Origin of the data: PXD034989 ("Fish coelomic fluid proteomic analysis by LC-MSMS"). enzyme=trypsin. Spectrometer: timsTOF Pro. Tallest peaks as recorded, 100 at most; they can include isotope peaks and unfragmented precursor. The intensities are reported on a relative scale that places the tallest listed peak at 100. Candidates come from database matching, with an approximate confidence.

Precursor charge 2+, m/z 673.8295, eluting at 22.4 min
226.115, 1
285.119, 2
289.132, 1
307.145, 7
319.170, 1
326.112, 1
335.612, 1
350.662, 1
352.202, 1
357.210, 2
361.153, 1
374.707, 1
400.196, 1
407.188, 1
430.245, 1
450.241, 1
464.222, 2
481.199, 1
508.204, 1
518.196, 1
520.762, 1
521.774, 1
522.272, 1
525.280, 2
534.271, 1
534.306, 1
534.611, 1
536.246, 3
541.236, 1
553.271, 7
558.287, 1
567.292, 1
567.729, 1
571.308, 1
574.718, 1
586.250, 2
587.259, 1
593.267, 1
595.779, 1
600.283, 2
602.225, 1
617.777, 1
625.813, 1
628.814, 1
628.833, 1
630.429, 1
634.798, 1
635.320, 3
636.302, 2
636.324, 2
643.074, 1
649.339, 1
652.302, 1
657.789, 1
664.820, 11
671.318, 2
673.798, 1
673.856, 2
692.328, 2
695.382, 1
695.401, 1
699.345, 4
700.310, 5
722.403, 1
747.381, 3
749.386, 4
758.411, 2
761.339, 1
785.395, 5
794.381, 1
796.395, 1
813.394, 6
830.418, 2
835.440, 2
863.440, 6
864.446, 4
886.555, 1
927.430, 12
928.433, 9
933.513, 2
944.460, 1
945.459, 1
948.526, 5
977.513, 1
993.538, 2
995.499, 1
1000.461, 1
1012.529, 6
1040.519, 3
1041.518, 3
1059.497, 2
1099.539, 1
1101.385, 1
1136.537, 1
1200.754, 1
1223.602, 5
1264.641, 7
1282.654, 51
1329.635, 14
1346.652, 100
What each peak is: 307.145 y2, 534.271 y4, 794.381 y6, 595.779 y10 2+, 553.271 b5, 700.310 b6, 350.662 b6 2+, 813.394 b7, 927.430 b8, 464.222 b8 2+, 1040.519 b9, 520.762 b9 2+, 289.132 y2-H2O, 536.246 b5-NH3, 863.440 b8-CH4SO, 525.280 a5, 785.395 a7, 1012.529 a9, 664.820 parent-H2O 2+, 1346.652 parent, 864.446 b8-CH4SO 13C, 928.433 b8 13C, 1041.518 b9 13C
Sequence: RPSPDM[+15.9949]INIC[+57.0215]K
Conf.: 0.99
Mods: oxidation on M6 and carbamidomethylation on C10; Chemical formula: C55H95N17O18S2; Calculated monoisotopic mass: 1345.6482 Da; Precursor mass error: -2.8 ppm; Cleavages seen: 6 of 10; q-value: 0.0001; Neutral mass: 1345.644 Da